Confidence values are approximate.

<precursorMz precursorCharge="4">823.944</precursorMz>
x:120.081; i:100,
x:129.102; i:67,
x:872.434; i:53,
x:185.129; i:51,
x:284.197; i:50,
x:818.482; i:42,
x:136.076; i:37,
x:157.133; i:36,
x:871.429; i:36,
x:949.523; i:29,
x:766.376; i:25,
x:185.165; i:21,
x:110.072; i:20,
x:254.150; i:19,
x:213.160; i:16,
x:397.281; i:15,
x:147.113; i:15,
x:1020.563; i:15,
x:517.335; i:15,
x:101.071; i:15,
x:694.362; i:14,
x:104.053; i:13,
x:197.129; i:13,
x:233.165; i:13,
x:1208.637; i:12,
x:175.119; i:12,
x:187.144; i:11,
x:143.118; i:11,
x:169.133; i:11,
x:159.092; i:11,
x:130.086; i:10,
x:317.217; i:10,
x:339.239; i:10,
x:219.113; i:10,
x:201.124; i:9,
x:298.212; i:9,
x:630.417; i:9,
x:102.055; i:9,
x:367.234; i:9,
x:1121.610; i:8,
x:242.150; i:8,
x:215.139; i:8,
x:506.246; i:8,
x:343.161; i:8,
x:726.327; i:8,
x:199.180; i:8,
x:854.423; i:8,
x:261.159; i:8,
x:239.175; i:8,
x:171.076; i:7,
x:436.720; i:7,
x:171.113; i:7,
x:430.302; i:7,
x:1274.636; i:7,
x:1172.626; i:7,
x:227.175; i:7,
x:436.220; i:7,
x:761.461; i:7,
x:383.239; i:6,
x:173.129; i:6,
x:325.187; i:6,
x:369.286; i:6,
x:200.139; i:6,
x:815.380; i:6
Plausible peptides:
- VLKDQVNTFDNIFIAPVGISTAMGMISLGLK, high
PTMs: none
Molecular formula: C149H246N36O43S2
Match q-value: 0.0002
Protein's organism: Homo sapiens
Annotation:
x:120.081; i:100; id:imm F,
x:129.102; i:67; id:y1-H2O,
x:872.434; i:53; id:unassigned,
x:185.129; i:51; id:unassigned,
x:284.197; i:50; id:internal-LGL,
x:818.482; i:42; id:y8,
x:136.076; i:37; id:unassigned,
x:157.133; i:36; id:unassigned,
x:871.429; i:36; id:unassigned,
x:949.523; i:29; id:y9,
x:766.376; i:25; id:unassigned,
x:185.165; i:21; id:a2,
x:110.072; i:20; id:unassigned,
x:254.150; i:19; id:internal-PVG,
x:213.160; i:16; id:b2,
x:397.281; i:15; id:unassigned,
x:147.113; i:15; id:y1,
x:1020.563; i:15; id:y10,
x:517.335; i:15; id:y5,
x:101.071; i:15; id:imm Q,
x:694.362; i:14; id:b12^2,
x:104.053; i:13; id:imm M,
x:197.129; i:13; id:unassigned,
x:233.165; i:13; id:unassigned,
x:1208.637; i:12; id:y12,
x:175.119; i:12; id:unassigned,
x:187.144; i:11; id:unassigned,
x:143.118; i:11; id:unassigned,
x:169.133; i:11; id:unassigned,
x:159.092; i:11; id:unassigned,
x:130.086; i:10; id:y1-NH3,
x:317.217; i:10; id:y3,
x:339.239; i:10; id:unassigned,
x:219.113; i:10; id:unassigned,
x:201.124; i:9; id:unassigned,
x:298.212; i:9; id:unassigned,
x:630.417; i:9; id:y6,
x:102.055; i:9; id:unassigned,
x:367.234; i:9; id:internal-PVGI,
x:1121.610; i:8; id:y11,
x:242.150; i:8; id:unassigned,
x:215.139; i:8; id:unassigned,
x:506.246; i:8; id:unassigned,
x:343.161; i:8; id:internal-DQV,
x:726.327; i:8; id:unassigned,
x:199.180; i:8; id:unassigned,
x:854.423; i:8; id:unassigned,
x:261.159; i:8; id:unassigned,
x:239.175; i:8; id:unassigned,
x:171.076; i:7; id:unassigned,
x:436.720; i:7; id:unassigned,
x:171.113; i:7; id:unassigned,
x:430.302; i:7; id:y4,
x:1274.636; i:7; id:b11,
x:1172.626; i:7; id:b22^2,
x:227.175; i:7; id:unassigned,
x:436.220; i:7; id:unassigned,
x:761.461; i:7; id:y7,
x:383.239; i:6; id:unassigned,
x:173.129; i:6; id:unassigned,
x:325.187; i:6; id:internal-APVG,
x:369.286; i:6; id:unassigned,
x:200.139; i:6; id:unassigned,
x:815.380; i:6; id:unassigned

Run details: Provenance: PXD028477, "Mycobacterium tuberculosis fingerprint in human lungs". Species in the dataset: Homo sapiens and Mycobacterium tuberculosis H37Rv. Sample conditions: material: exhaled breath condensate; extract: total protein, trypsin digest. Protein cleavage by trypsin. Data acquired on Q Exactive HF-X.